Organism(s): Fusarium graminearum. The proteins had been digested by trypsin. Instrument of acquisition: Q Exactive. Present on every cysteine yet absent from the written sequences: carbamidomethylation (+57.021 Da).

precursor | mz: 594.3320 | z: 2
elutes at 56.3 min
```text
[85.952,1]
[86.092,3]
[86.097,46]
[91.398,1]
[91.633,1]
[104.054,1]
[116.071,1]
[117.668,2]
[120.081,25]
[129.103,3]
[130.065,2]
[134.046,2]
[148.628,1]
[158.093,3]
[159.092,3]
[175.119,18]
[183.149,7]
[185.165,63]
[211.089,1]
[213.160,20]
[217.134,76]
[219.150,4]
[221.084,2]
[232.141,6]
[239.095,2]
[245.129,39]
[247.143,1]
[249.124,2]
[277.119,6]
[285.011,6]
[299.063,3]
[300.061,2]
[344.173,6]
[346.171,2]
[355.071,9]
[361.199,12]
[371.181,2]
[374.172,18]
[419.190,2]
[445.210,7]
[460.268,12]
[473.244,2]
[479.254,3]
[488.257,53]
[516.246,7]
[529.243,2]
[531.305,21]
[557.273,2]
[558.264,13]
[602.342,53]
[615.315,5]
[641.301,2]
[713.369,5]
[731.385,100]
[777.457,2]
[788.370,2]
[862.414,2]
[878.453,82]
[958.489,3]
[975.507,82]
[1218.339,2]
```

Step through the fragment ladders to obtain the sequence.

The precursor m/z of 594.3320 at charge 2+ translates to a neutral mass of 1186.649 Da.

From the C-terminus, the y series, with water plus one proton (19.018) as its origin:
y1 175.119: +156.101 = R
y2 361.199: +186.080 = W
y3 460.268: +99.069 = V
y4 531.305: +71.037 = A
y5 602.342: +71.037 = A
y6 731.385: +129.043 = E
y7 878.453: +147.068 = F
y8 975.507: +97.054 = P
Gap from the last y ion to MH+: 212.15 = a gap that may be L/I + V (this step gives no order)

Partial sequence: <212.15>PFEAAVWR.

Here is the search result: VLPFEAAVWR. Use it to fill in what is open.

VL weighs 212.152, for the gap of 212.15.
The peptide's calculated mass is 1186.650 Da.

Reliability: firm
Peaks accounted for:
* 175.12 = y_1
* 361.20 = y_2
* 460.27 = y_3
* 531.31 = y_4
* 602.34 = y_5
* 731.39 = y_6
* 878.45 = y_7
* 975.51 = y_8
* 488.26 = y_8²⁺
* 213.16 = b_2
* 158.09 = y_1-NH3
* 344.17 = y_2-NH3
* 713.37 = y_6-H2O
* 479.25 = y_8-H2O²⁺
* 185.17 = a_2
* 217.13 = int PF-CO
* 245.13 = int PF
* 249.12 = int FE-CO
* 277.12 = int FE
* 374.17 = int PFE
* 419.19 = int FEAA
* 445.21 = int PFEA
* 516.25 = int PFEAA
* 615.32 = int PFEAAV
* 86.10 = imm(L/I)
* 120.08 = imm(F)
* 159.09 = imm(W)